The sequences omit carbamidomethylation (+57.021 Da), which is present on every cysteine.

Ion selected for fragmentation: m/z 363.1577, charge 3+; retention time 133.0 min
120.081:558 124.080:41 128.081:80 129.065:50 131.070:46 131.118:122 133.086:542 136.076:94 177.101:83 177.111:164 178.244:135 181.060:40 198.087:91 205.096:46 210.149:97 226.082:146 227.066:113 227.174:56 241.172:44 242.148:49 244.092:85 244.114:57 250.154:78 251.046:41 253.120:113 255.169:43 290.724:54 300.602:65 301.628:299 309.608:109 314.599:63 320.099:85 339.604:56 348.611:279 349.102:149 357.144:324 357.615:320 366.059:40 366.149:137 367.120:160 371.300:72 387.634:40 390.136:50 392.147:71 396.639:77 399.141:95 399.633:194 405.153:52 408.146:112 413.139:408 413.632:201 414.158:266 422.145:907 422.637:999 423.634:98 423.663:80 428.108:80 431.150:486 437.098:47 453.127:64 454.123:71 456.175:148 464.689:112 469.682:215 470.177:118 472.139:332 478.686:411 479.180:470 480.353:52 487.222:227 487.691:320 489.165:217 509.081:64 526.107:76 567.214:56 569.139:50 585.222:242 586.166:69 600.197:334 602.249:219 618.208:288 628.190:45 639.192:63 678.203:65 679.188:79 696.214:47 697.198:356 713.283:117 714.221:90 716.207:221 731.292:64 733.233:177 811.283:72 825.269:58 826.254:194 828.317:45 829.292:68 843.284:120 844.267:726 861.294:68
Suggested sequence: LQDEDLGFL, carrying a calcium ion in place of two protons (+37.947 Da) at an undetermined site
Confidence in the match: outside chance
Other contenders: none
Fragment ions: 120.081 F immonium; 242.148 b2; 602.249 y5; 639.192 b5; 713.283 y6-18; 731.292 y6; 828.317 y7-18

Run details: Organism: Homo sapiens. Spatial proteomics of human lumbar intervertebral discs from a young and an aged cadaver, sampling 11 locations (outer and inner annulus fibrosus, nucleus pulposus and transition zone) across three disc levels to build a reference proteome and describe age-related changes. Recorded for this sample: material: intervertebral disc; extract: 4M guanidine hydrochloride extract, tryptic peptides; fraction: high pH reversed-phase fraction 2. Digestion enzyme: trypsin. Acquisition details: instrument Orbitrap Fusion Lumos, fragmentation HCD.